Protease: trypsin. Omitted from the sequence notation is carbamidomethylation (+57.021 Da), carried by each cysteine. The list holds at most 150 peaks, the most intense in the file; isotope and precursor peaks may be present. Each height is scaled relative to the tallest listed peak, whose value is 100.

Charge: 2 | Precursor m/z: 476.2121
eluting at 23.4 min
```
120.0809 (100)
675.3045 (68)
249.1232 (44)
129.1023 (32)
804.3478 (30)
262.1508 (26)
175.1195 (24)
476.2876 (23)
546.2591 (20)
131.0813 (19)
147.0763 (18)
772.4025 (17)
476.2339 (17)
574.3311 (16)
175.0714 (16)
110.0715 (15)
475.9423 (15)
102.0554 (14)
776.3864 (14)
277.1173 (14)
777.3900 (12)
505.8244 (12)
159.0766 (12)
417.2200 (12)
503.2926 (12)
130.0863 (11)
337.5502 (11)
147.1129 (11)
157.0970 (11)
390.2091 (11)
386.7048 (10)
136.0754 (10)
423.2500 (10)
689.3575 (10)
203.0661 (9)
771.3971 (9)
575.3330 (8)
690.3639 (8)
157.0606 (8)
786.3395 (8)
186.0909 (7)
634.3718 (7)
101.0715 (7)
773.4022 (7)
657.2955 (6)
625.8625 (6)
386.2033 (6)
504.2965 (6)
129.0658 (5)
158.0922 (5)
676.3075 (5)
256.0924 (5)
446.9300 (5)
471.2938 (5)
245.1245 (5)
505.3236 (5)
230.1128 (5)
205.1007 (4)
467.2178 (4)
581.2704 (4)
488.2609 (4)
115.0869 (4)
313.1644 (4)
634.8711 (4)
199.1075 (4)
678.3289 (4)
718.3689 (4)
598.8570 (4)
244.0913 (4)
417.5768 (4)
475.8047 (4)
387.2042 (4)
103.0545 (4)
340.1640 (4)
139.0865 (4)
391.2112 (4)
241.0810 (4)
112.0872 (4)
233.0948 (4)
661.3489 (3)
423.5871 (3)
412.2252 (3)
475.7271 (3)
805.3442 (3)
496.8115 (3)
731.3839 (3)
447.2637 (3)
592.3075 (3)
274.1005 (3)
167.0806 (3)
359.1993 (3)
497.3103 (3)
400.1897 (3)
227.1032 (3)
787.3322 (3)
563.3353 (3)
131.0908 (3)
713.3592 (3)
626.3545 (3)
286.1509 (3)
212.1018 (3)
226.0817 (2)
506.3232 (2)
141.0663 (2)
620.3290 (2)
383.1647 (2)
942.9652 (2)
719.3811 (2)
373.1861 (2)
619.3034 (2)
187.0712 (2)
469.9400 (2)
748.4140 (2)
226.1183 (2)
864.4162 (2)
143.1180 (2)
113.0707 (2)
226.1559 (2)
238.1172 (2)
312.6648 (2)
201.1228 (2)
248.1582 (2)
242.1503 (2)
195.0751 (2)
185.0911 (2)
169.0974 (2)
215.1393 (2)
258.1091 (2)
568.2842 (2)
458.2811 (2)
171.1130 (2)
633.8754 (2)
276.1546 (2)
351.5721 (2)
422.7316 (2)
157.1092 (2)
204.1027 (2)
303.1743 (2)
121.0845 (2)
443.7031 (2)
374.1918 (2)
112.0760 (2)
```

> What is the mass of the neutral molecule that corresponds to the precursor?
From (m/z − 1.00728) × 2 we get 950.410 Da.

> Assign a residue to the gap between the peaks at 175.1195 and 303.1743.
Gap 128.0548: glutamine (Q), residue mass 128.0586.

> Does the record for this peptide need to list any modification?
No, none.

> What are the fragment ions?
175.12 y1 +R, 303.17 y2 +Q, 417.22 y3 +N, 546.26 y4 +E, 675.30 y5 +E, 804.35 y6 +E, 277.12 b2 +FE, 157.11 y1-H2O, 158.09 y1-NH3, 286.15 y2-NH3, 400.19 y3-NH3, 657.30 y5-H2O, 786.34 y6-H2O, 249.12 a2, 101.07 imm(Q), 102.06 imm(E), 112.09 imm(R-NH3), 120.08 imm(F), 121.08 imm(F)+i, 676.31 y5+i, 805.34 y6+i

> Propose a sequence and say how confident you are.
- FEEENQR (prob. 0.99)

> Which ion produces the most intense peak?
m/z 120.0809 = imm(F); the immonium ion of phenylalanine.

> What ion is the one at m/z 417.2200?
m/z 417.2200 represents y3, namely the last 3 residues (NQR), charge 1+.

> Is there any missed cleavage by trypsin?
Missed cleavages: none.

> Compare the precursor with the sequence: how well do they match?
Theoretical m/z 476.2120; mass error +0.3 ppm.